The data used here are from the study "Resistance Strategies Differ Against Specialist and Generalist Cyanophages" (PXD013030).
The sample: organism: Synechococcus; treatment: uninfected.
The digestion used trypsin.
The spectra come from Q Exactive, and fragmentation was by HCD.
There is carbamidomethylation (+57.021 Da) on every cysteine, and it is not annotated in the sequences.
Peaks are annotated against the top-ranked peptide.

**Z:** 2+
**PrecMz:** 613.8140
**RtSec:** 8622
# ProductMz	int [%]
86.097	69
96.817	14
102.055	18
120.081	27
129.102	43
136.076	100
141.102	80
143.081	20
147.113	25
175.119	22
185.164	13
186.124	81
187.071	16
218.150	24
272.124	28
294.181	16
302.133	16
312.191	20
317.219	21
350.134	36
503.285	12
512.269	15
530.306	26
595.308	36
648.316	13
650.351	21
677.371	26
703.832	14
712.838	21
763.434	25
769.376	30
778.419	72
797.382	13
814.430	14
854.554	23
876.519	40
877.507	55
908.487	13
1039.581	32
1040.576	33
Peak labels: 86.097 Imm-L/I, 120.081 Imm-F, 136.076 Imm-Y, 175.119 y1, 187.071 b2, 350.134 b3, 512.269 y9-NH3²⁺, 530.306 y5, 677.371 y6, 778.419 y7
Potential peptides:
#1 DAYVTFGLGQR (high, 99%)
Modifications: none | Chemical formula: C55H83N15O17 | Monoisotopic mass: 1225.6091 Da | Error: +3.5 ppm | Intensity explained: 33% | Bonds covered: 6 of 10